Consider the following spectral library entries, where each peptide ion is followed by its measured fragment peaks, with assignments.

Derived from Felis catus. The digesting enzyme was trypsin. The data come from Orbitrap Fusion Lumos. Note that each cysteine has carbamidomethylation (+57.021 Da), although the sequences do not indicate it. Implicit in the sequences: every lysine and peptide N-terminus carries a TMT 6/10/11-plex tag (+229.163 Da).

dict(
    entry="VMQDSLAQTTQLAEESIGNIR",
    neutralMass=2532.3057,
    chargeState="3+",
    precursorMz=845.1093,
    peaks={
    1229.648: (22, "y_11"),
    1153.561: 26,
    1102.576: (38, "b_8"),
    1101.588: (49, "y_10"),
    1073.559: 15,
    988.503: (100, "y_9"),
    974.517: (88, "b_7"),
    930.992: 27,
    928.464: 26,
    917.469: (31, "y_8"),
    903.480: (78, "b_6"),
    891.519: 13,
    885.475: (14, "b_6-H2O"),
    875.477: (18, "a_6"),
    840.710: 14,
    838.498: 21,
    819.447: 16,
    790.396: (72, "b_5"),
    788.426: (34, "y_7"),
    787.947: 26,
    773.411: 16,
    772.383: (22, "b_5-H2O"),
    767.453: 15,
    709.867: 15,
    703.364: (15, "b_4"),
    659.383: (38, "y_6"),
    650.370: 23,
    643.832: 18,
    571.986: 15,
    541.871: 12,
    487.763: 24,
    487.307: 23,
    459.311: 17,
    459.268: (20, "y_4"),
    453.409: 11,
    443.236: 22,
    424.290: 14,
    402.245: (12, "y_3"),
    376.275: 37,
    329.238: (18, "b_1"),
    315.165: 21,
    276.061: 11,
    243.133: 14,
    241.082: 12,
    230.170: (77, "cleaved tag"),
    230.113: (14, "int QT"),
    228.133: (20, "int NI"),
    216.631: 13,
    213.087: 18,
    212.102: (18, "int QT-H2O"),
    200.103: (21, "int AQ"),
    185.092: 20,
    183.149: 13,
    178.240: 30,
    175.119: (25, "y_1"),
    169.096: 17,
    167.515: 11,
    159.091: 20,
    147.076: 18,
    136.075: 53,
    120.080: 54,
    110.071: 35,
    102.055: (18, "immonium E"),
    101.071: (20, "immonium Q")
}
)
Chance of being right: 0.99